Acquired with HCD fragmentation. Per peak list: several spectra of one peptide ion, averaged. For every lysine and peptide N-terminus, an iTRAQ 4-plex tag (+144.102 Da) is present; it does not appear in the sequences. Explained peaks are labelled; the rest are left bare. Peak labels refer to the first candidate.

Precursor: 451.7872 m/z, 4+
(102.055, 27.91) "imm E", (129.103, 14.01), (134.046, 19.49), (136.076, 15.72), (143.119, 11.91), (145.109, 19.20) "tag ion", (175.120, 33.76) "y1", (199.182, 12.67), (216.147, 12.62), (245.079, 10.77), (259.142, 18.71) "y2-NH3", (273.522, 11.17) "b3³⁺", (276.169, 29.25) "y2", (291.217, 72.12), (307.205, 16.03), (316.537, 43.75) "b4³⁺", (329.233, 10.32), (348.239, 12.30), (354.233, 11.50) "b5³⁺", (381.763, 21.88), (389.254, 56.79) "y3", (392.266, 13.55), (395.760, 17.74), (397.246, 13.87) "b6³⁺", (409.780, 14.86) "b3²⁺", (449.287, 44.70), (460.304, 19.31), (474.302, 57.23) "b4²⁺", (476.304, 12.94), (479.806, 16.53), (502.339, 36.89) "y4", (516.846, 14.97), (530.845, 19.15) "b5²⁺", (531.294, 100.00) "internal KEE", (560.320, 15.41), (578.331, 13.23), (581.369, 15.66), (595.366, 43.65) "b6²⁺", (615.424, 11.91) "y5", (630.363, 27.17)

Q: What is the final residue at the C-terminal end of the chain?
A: R = arginine.

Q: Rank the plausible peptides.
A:
  KKEELELLITR - 99%

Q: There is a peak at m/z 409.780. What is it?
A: Ion: b3²⁺. m/z: 409.780. Corresponds to the first 3 residues (KKE), charge 2+.